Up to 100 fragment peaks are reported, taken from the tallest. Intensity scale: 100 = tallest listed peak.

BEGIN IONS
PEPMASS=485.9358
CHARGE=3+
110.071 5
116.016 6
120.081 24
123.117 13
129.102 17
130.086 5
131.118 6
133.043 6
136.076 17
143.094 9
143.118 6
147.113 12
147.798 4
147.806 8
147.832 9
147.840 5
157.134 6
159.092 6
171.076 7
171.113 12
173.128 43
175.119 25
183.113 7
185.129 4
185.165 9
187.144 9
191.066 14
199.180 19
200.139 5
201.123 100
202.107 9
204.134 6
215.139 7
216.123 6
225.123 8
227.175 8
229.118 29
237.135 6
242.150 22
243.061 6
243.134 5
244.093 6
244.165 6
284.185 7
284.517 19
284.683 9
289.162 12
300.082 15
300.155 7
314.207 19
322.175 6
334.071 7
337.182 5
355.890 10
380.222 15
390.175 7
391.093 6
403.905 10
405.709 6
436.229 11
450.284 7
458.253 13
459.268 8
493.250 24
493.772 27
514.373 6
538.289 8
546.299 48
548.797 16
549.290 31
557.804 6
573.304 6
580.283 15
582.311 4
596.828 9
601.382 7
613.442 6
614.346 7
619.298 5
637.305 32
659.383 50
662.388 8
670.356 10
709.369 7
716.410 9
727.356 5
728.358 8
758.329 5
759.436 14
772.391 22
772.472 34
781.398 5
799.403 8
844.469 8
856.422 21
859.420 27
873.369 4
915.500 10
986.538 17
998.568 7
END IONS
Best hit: DLLQAAQDK(cam)LQR
Estimated confidence: more likely than not, 70%
Close rivals: n/a
Fragment annotation:
175.119 y1
201.123 a2
229.118 b2
314.207 a3
458.253 y7²⁺
493.772 y8²⁺
548.797 y9-H2O²⁺
549.290 y9-NH3²⁺
557.804 y9²⁺
601.382 y4
614.346 y10²⁺
716.410 y5
844.469 y6
915.500 y7
986.538 y8

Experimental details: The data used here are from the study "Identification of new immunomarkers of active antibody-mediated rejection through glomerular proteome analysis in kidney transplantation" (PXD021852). The origin of the sample is Homo sapiens. Sample conditions: material: laser-microdissected glomeruli from FFPE kidney allograft biopsy. Protease: trypsin. MS instrument: Orbitrap Fusion Lumos.